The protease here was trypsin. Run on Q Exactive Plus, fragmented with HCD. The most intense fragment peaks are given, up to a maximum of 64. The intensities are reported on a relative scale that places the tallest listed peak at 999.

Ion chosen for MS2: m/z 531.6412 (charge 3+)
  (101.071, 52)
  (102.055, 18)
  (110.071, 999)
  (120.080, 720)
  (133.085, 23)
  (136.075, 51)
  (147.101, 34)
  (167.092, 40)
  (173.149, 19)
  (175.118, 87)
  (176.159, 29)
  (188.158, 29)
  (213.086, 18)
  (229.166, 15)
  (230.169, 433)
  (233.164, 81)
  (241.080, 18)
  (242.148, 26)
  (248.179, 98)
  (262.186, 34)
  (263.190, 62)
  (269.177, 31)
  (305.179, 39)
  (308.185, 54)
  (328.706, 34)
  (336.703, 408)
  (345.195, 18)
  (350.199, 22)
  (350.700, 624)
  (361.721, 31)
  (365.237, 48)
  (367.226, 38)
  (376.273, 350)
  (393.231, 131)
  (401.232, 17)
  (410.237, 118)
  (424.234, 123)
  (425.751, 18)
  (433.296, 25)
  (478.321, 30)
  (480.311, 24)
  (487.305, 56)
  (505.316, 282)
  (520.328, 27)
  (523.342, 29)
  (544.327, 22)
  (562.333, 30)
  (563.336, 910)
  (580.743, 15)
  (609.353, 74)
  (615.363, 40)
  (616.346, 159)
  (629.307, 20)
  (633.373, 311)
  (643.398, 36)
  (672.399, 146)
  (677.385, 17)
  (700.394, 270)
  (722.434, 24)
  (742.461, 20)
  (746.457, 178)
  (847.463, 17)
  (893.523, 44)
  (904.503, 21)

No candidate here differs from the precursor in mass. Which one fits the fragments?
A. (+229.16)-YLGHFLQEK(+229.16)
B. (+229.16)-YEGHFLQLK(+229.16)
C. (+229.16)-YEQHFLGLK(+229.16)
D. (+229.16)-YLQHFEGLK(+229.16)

Result: A, (+229.16)-YLGHFLQEK(+229.16). How many b and y ions match? 11 for A, 2 for B, 2 for C and 2 for D.

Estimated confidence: confident
Annotation: 101.071 = immonium Q | 102.055 = immonium E | 110.071 = immonium H | 120.080 = immonium F | 136.075 = immonium Y | 230.169 = whole tag | 242.148 = internal LQ | 308.185 = y3-H2O++ | 350.700 = b4++ | 365.237 = a1 | 376.273 = y1 | 393.231 = b1 | 424.234 = b5++ | 478.321 = a2 | 487.305 = y2-H2O | 505.316 = y2 | 563.336 = b3 | 615.363 = y3-H2O | 616.346 = y3-NH3 | 633.373 = y3 | 672.399 = a4 | 700.394 = b4 | 746.457 = y4 | 847.463 = b5 | 893.523 = y5